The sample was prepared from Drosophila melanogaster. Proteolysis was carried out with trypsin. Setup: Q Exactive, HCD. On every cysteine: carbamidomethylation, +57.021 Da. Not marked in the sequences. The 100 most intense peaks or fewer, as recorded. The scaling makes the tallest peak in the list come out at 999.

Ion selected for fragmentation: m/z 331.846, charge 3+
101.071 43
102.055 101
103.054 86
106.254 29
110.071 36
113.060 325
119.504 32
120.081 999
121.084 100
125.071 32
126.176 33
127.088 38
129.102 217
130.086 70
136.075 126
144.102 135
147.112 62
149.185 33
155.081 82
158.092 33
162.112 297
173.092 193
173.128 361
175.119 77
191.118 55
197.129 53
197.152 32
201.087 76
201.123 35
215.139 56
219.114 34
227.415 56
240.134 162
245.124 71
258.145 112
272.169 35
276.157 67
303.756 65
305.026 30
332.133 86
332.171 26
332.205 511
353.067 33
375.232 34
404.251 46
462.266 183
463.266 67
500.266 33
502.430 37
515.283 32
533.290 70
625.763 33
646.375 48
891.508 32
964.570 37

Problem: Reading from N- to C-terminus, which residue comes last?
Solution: Lysine, i.e. K.

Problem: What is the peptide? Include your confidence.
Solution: FAELEKEK
Posterior probability: 99%
Close rivals: none found

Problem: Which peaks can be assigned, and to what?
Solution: 147.112 [y1 +K], 276.157 [y2 +E], 404.251 [y3 +K], 533.290 [y4 +E], 646.375 [y5 +L], 219.114 [b2 +FA], 129.102 [y1-H2O], 130.086 [y1-NH3], 258.145 [y2-H2O], 515.283 [y4-H2O], 191.118 [a2], 102.055 [immonium E], 120.081 [immonium F], 121.084 [immonium F isotope]

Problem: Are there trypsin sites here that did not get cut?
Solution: Missed cleavages: 1; C-terminal to K6.

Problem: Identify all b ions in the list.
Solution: b2.

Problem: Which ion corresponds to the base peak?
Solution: The peak at m/z 120.081 belongs to immonium F, i.e. the immonium ion of phenylalanine.